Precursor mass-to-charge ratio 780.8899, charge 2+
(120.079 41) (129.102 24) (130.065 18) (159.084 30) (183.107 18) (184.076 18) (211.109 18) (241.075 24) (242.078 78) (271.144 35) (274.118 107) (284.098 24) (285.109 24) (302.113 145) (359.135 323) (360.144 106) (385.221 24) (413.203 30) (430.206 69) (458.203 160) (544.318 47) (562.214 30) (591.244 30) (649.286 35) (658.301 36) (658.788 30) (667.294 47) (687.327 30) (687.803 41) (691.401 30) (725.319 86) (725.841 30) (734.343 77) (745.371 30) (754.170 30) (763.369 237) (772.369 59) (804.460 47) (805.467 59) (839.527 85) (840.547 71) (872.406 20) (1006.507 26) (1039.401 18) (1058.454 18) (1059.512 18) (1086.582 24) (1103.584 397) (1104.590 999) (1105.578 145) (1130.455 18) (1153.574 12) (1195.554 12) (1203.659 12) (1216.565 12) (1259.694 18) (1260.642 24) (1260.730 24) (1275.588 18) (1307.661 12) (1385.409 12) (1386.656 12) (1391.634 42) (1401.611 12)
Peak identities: y6 at 544.32, y7 at 691.40, y8 at 804.46, y11 at 1103.58, y13 at 1259.69, b2 at 302.11, b3 at 359.14, b4 at 458.20, b14 at 1386.66, b2-H2O at 284.10, a2 at 274.12, a4 at 430.21, parent-NH3^2 at 772.37, internal PSDL at 413.20, immonium F at 120.08
Peptide call: DWGVPSDLFGALAGR (0.90)
Mods: none | Theoretical neutral mass: 1559.7732 Da | Matched intensity: 34% | Bond coverage: 7 of 14 | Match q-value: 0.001 | Order not shown by the fragments: D1-W2, P5-D7, G10-G14

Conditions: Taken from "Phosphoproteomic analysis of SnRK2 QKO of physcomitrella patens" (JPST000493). Sample details: organism: Physcomitrella patens. Proteins were proteolysed with trypsin. Instrument: TripleTOF 5600.